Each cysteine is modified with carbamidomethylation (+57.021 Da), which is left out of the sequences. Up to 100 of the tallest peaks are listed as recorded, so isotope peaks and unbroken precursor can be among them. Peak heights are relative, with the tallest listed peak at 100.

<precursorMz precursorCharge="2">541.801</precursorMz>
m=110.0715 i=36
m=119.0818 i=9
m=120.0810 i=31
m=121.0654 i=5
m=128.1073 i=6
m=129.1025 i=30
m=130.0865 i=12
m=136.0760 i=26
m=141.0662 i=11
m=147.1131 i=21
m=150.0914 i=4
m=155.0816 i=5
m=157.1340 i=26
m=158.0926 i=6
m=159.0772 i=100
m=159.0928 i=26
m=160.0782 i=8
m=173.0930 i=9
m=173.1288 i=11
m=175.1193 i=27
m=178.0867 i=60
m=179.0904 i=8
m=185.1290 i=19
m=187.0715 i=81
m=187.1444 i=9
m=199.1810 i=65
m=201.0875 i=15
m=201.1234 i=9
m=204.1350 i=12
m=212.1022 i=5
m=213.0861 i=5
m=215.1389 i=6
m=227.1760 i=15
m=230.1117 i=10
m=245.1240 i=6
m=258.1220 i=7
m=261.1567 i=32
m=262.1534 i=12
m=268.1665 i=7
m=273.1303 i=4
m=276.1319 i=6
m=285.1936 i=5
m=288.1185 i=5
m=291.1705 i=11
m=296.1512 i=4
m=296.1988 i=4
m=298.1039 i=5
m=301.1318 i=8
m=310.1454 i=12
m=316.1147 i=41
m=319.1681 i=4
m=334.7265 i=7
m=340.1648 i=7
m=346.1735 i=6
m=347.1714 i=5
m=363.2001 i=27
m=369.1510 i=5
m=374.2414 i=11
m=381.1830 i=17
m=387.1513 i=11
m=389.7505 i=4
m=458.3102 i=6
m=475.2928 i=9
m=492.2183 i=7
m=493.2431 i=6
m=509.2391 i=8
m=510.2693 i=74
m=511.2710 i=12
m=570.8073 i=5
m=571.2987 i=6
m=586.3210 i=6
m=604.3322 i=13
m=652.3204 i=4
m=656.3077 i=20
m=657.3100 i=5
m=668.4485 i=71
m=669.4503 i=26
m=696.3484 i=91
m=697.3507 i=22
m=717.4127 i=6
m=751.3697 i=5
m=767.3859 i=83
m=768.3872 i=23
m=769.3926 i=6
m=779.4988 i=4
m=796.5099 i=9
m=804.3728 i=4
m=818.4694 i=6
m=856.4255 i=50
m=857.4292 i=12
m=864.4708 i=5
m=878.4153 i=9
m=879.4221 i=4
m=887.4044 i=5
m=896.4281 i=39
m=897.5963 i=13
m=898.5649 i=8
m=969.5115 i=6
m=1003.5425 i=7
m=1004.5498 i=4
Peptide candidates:
* LISLFQAM(diox)K [75%]
Precursor neutral mass: 1081.587 Da
Ion assignments:
- 120.0810: immonium F
- 129.1025: y1-H2O
- 130.0865: y1-NH3
- 147.1131: y1
- 199.1810: a2
- 227.1760: b2
- 296.1988: b3-H2O
- 310.1454: y2
- 381.1830: y3
- 492.2183: y4-NH3
- 509.2391: y4
- 656.3077: y5
- 657.3100: y5 M+1
- 856.4255: y7
- 857.4292: y7 M+1
- 969.5115: y8

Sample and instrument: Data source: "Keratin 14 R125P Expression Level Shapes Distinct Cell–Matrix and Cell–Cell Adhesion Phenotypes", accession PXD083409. Sampled organism(s): Homo sapiens. Sample details: material: integrin adhesion complexes from keratinocytes; time: 72 h culture; extract: DTBP-crosslinked integrin adhesion complex isolation, in-gel trypsin digestion. Proteolytic enzyme: trypsin. The data come from Q Exactive HF.